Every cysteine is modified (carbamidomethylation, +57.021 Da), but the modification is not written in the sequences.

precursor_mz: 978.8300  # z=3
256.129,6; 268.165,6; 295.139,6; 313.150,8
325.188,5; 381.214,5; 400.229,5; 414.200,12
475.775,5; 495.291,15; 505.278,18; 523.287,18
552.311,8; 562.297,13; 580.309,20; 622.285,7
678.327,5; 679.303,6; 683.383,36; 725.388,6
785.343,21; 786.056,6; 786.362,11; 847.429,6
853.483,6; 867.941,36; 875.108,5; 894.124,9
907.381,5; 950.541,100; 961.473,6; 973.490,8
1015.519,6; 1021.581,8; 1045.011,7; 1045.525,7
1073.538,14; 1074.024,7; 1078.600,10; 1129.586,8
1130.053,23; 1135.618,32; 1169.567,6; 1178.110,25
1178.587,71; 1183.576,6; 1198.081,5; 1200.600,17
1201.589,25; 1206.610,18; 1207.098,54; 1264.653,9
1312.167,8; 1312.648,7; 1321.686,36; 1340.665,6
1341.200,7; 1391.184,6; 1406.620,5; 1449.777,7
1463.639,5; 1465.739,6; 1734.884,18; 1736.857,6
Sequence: GPTGPIGPP(ox)GPAGQP(ox)GDKGEGGAPGLP(ox)GIAGPR, 70%
Measured neutral mass: 2933.468 Da
Peak annotations: {"256.129": "b3", "268.165": "internal-GPI", "295.139": "b4-H2O", "313.150": "b4", "325.188": "internal-GPIG", "381.214": "internal-IGPP(ox)", "400.229": "y4", "414.200": "internal-P(ox)GDK", "475.775": "y10++", "495.291": "a6", "505.278": "b6-H2O", "523.287": "b6", "552.311": "a7", "562.297": "b7-H2O", "580.309": "b7", "683.383": "y7", "725.388": "y16++", "847.429": "b10", "853.483": "y9", "867.941": "y19++", "950.541": "y10", "1015.519": "b12", "1021.581": "y11", "1078.600": "y12", "1135.618": "y13", "1169.567": "y26-NH3++", "1183.576": "b14-NH3", "1198.081": "y27-NH3++", "1200.600": "b14", "1264.653": "y14", "1321.686": "y15", "1449.777": "y16", "1734.884": "y19"}

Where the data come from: The analysed material came from Homo sapiens. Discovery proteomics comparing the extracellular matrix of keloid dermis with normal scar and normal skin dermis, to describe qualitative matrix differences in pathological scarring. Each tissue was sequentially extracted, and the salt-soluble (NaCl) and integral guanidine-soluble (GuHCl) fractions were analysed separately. The protein sample was treated with trypsin for digestion. Spectra were acquired on Q Exactive.